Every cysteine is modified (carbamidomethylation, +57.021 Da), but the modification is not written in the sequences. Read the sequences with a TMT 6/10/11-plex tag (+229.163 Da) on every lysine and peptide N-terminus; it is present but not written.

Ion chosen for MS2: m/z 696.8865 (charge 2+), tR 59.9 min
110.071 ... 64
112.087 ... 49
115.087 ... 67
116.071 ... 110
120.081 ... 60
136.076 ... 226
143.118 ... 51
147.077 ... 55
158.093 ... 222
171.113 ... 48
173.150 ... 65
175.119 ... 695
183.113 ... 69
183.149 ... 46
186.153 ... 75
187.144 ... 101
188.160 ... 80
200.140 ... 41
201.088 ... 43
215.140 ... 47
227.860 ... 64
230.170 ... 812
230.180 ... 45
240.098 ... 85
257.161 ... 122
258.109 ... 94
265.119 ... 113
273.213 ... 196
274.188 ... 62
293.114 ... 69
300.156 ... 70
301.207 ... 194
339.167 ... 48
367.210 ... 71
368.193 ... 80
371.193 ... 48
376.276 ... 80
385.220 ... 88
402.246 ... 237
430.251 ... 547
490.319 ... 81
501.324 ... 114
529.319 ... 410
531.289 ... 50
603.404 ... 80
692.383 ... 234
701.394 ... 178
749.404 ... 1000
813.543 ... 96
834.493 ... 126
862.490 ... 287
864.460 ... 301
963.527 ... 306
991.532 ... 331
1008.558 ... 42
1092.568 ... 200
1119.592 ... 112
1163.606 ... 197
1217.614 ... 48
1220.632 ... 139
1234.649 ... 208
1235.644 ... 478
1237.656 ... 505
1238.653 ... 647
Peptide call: AEVYGIEQVR (99%)
Chemical formula: C59[13C]4H102N15[15N]O19 | Precursor mass error: -2.0 ppm | Share of listed intensity explained: 65% | Backbone bonds with an ion: 9 of 9 | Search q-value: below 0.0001 | Protein's organism: Drosophila melanogaster | Precursor neutral mass: 1391.758 Da | Residues the ladder does not order: none
Peak assignments:
- y(1), 175.119
- y(2), 274.188
- y(3), 402.246
- y(4), 531.289
- y(6), 701.394
- y(7), 864.460
- y(8), 963.527
- y(9), 1092.568
- b(1), 301.207
- b(2), 430.251
- b(3), 529.319
- b(4), 692.383
- b(5), 749.404
- b(6), 862.490
- b(7), 991.532
- b(8), 1119.592
- y(1)-NH3, 158.093
- y(2)-NH3, 257.161
- y(3)-NH3, 385.220
- a(1), 273.213
- a(3), 501.324
- a(6), 834.493
- int GI-CO, 143.118
- int GI, 171.113
- int EQ-H2O, 240.098
- int EQ, 258.109
- int GIE, 300.156
- int IEQ, 371.193
- imm R-NH3, 112.087
- imm Y, 136.076
- cleaved tag, 230.170

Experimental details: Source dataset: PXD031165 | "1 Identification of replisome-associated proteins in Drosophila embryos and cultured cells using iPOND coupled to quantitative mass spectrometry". The sample originates from Drosophila melanogaster. Experimental condition: extract: iPOND streptavidin pull-down of EdU-labelled nascent chromatin; multiplexed conditions: EdU pulse and thymidine chase replicates. Digestion was done with trypsin. Ion dissociation was performed by HCD.